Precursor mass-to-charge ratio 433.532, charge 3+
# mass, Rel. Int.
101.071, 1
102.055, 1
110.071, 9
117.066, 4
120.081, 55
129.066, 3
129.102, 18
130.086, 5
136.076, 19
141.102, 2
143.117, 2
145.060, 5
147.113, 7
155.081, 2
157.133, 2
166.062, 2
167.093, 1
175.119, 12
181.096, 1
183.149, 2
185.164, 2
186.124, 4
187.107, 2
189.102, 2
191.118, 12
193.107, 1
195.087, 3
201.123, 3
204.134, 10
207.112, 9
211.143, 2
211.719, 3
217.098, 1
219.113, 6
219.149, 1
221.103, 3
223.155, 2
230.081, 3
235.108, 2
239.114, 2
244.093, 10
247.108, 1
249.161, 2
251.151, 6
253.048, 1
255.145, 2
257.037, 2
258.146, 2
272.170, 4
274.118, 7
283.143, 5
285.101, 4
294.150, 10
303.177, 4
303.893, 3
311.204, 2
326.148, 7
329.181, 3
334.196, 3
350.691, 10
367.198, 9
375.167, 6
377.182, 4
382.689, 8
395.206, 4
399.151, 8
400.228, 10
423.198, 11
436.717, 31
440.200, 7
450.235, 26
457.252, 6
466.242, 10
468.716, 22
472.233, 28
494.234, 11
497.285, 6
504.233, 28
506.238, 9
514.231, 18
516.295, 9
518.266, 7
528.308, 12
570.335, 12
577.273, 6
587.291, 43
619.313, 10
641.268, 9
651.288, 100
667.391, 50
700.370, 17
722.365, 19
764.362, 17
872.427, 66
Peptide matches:
#1 GSFAGDLHM[+15.9949]YGK, very strong
PTMs: oxidation on M9
Intensity explained: 63%
Cleavages seen: 10 of 11
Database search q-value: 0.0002
Protein: methylmalonate-semialdehyde dehydrogenase (CoA acylating) (PPAR00522_LOCUS416, A0A7S0UIT6)
Neutral mass: 1297.574 Da
Peaks accounted for: imm. H at 110.071; a2 at 117.066; imm. F at 120.081; y1-H2O at 129.102; y1-NH3 at 130.086; imm. Y at 136.076; b2 at 145.060; y1 at 147.113; y2-H2O at 186.124; y2-NH3 at 187.107; y2 at 204.134; internal AGD at 244.093; b3-H2O at 274.118; y5-CH4SO(2+) at 294.150; y5(2+) at 326.148; y6-CH4SO(2+) at 350.691; y3 at 367.198; y6(2+) at 382.689; internal GDLH at 423.198; y8-CH4SO(2+) at 436.717; y7(2+) at 440.200; y4-CH4SO at 450.235; y8(2+) at 468.716; y9-CH4SO(2+) at 472.233; y9(2+) at 504.233; y4 at 514.231; y5-CH4SO at 587.291; y5 at 651.288; y6 at 764.362; y8-CH4SO at 872.427

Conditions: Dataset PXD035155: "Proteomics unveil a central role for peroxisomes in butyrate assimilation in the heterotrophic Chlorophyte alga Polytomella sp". Species sampled: Polytomella sp. SAG 198.80. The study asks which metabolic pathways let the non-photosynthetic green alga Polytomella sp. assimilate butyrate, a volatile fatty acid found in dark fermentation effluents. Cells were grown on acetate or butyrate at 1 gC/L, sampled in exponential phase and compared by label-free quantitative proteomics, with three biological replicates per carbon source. Conditions of this sample: strain: SAG 198.80; material: cells; medium: HBP medium with butyrate (1 gC/L); time: exponential growth phase. Digestion protease: trypsin. The mass spectrometer was Q Exactive HF.